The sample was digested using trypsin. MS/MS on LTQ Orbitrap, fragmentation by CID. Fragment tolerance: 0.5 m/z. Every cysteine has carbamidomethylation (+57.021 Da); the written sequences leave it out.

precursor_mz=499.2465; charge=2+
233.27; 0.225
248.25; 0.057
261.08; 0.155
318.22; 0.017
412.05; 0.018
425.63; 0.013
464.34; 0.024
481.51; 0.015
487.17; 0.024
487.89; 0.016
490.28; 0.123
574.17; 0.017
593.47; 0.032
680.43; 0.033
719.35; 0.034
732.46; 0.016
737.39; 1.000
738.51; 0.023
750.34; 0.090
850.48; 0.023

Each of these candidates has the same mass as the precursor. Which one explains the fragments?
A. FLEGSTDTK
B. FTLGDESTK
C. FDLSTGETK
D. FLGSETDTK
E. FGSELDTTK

Answer: D
Totals of matched b and y ions: 7 for A, 6 for B, 4 for C, 10 for D and 5 for E.

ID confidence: 0.99
Fragment ions:
- a2, 233.27
- y2, 248.25
- b2, 261.08
- b3, 318.22
- y4, 464.34
- parent-18^2+, 490.28
- y5, 593.47
- y6, 680.43
- y7-18, 719.35
- b7-18, 732.46
- y7, 737.39
- y7 isotope, 738.51
- b7, 750.34
- y8, 850.48